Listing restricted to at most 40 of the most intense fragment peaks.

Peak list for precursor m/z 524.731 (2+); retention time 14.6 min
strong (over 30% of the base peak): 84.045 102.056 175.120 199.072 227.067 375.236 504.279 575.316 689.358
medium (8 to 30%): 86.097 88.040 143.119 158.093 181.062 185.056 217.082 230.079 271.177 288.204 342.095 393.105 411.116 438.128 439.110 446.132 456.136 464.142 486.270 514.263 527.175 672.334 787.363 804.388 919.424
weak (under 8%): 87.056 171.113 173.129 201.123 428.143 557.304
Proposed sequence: EDDNAESIR
Estimated confidence: confident, 99%
Other possibilities: none in contention
Modifications: none
Calculated monoisotopic mass: 1047.4469 Da
Share of listed intensity explained: 80%
Backbone bonds with an ion: 7 of 8
Precursor neutral mass: 1047.447 Da
Interpreted peaks: 175.12 y1, 288.20 y2, 375.24 y3, 504.28 y4, 575.32 y5, 689.36 y6, 804.39 y7, 158.09 y1-NH3, 271.18 y2-NH3, 486.27 y4-H2O, 557.30 y5-H2O, 672.33 y6-NH3, 787.36 y7-NH3, 227.07 b2-H2O, 342.10 b3-H2O, 456.14 b4-H2O, 527.18 b5-H2O, 102.06 a1, 217.08 a2, 173.13 internal SI-CO, 201.12 internal SI, 230.08 internal DN, 84.05 imm. E-H2O, 86.10 imm. L/I, 87.06 imm. N, 88.04 imm. D

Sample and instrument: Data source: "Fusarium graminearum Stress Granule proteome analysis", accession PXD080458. The sample material stems from Fusarium graminearum. Conditions of this sample: extract: stress granule-enriched fraction. Digested with trypsin. Instrument = Q Exactive.